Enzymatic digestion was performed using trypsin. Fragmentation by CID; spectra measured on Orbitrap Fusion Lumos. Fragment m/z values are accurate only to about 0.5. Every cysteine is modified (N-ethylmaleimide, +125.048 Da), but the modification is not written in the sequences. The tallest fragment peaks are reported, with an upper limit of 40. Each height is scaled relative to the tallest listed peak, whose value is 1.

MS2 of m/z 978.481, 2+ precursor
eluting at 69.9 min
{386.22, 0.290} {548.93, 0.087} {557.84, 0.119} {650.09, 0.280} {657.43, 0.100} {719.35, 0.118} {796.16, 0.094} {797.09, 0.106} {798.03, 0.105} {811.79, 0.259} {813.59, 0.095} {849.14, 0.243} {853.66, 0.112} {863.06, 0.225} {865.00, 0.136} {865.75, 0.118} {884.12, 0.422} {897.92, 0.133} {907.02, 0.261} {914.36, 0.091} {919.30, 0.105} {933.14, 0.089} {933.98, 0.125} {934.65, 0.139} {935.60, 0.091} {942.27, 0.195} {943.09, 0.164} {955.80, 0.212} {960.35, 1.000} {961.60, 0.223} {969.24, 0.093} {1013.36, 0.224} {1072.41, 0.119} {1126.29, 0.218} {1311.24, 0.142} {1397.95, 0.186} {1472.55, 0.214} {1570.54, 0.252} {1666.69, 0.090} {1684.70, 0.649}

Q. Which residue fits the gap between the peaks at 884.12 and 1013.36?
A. Peak-to-peak difference 129.24; matches glutamate (E), residue mass 129.04.

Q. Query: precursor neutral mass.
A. 1954.947 Da [(m/z − 1.00728) × 2].

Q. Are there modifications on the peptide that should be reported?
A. Yes. Modification entry: oxidation on M12.

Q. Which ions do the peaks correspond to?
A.
  386.22 y3
  548.93 y4
  650.09 y5
  797.09 y6
  884.12 y7
  1013.36 y8
  1126.29 y9
  1472.55 y12
  1072.41 b10
  1570.54 b14
  1684.70 b15
  1666.69 b15-H2O
  969.24 p-H2O^2

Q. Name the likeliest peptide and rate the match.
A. IVVTATNMLESM[Oxidation]TYNPR (almost certain)

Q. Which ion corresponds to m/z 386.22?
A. You are looking at y3 at m/z 386.22, which corresponds to the last 3 residues (NPR), charge 1+.

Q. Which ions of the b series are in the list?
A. b10, b14 and b15.